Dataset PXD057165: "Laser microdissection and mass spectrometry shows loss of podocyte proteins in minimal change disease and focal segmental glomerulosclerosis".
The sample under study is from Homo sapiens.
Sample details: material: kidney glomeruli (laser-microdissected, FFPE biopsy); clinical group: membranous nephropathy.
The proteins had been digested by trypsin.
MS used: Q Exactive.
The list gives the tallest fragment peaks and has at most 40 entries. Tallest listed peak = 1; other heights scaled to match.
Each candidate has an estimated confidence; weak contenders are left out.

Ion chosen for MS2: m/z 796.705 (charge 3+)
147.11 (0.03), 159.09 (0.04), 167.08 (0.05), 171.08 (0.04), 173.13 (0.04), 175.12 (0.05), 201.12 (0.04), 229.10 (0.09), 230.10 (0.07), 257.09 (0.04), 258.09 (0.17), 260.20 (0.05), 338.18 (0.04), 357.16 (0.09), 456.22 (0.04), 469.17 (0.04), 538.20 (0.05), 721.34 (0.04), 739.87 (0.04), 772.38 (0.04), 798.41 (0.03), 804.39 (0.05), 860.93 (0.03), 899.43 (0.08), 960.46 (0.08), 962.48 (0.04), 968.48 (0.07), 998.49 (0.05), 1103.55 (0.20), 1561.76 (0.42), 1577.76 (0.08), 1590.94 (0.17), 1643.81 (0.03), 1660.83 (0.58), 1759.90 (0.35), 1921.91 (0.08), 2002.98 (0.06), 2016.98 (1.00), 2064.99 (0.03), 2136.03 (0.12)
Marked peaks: 147.11 = y1 +K, 260.20 = y2 +L, 1561.76 = y13, 1660.83 = y14 +V, 1759.90 = y15 +V, 960.46 = y16(2+) +C[Carbamidomethyl], 2016.98 = y17 +P, 257.09 = b2 +C[Pyro-carbamidomethyl]L, 469.17 = b4 +DP, 772.38 = y13-18(2+), 1643.81 = y14-17, 229.10 = a2, 230.10 = internal PC[Carbamidomethyl]-28, 258.09 = internal PC[Carbamidomethyl], 357.16 = internal PC[Carbamidomethyl]V, 456.22 = internal PC[Carbamidomethyl]VV
Possible peptides:
  C[Pyro-carbamidomethyl]LDPC[Carbamidomethyl]VVSEENMNKNNIQLK: weak
Precursor neutral mass: 2387.093 Da